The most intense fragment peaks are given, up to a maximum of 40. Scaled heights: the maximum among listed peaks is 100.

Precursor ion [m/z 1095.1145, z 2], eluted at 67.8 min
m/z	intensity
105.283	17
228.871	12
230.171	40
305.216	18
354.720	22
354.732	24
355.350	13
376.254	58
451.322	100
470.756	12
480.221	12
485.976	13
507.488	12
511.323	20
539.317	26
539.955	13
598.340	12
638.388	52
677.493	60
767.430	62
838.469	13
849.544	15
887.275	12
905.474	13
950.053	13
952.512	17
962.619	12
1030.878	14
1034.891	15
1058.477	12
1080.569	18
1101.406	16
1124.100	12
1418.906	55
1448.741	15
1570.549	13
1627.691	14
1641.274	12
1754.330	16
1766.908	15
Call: [TMTpro]-AYVEANQM[Oxidation]LGDLIK[TMTpro] (near certain)
Monoisotopic mass: 2188.2059 Da
Share of listed intensity explained: 53%
Precursor neutral mass: 2188.214 Da
Fragment annotation: 305.22 is intact tag, 376.25 is b1, 451.32 is y1, 511.32 is a2, 539.32 is b2, 638.39 is b3, 677.49 is y3, 767.43 is b4, 838.47 is b5, 849.54 is y5, 952.51 is b6, 962.62 is y6, 1080.57 is b7, 1448.74 is b11-CH4SO

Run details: Species of origin: Mus musculus. Sample conditions: run type: fraction series; material: white adipose tissue; fraction: basic pH reverse phase fraction 34. The peptides come from proteins digested with trypsin. Fragment spectra were generated by HCD and measured on Q Exactive HF.